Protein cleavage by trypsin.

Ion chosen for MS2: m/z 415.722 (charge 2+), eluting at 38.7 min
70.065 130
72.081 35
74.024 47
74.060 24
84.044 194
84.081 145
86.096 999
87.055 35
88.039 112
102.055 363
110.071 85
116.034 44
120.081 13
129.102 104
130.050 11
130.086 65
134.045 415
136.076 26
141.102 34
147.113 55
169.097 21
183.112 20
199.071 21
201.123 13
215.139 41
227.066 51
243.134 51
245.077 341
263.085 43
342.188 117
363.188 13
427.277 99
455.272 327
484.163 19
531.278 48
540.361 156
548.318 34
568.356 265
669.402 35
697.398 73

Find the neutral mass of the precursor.
Mass (neutral) 829.429 Da, computed as (m/z − 1.00728) × 2.

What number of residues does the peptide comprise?
7 amino acid residues.

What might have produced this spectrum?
{"RNALLED": "95%"}

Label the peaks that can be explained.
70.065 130 ?
72.081 35 ?
74.024 47 ?
74.060 24 ?
84.044 194 imm E-18
84.081 145 ?
86.096 999 imm L/I
87.055 35 imm N
88.039 112 imm D
102.055 363 imm E
110.071 85 ?
116.034 44 y1-18
120.081 13 ?
129.102 104 ?
130.050 11 ?
130.086 65 ?
134.045 415 y1
136.076 26 ?
141.102 34 ?
147.113 55 ?
169.097 21 ?
183.112 20 ?
199.071 21 ?
201.123 13 ?
215.139 41 int LE-28
227.066 51 ?
243.134 51 int LE
245.077 341 y2-18
263.085 43 y2
342.188 117 b3
363.188 13 ?
427.277 99 a4
455.272 327 b4
484.163 19 ?
531.278 48 ?
540.361 156 a5
548.318 34 ?
568.356 265 b5
669.402 35 a6
697.398 73 b6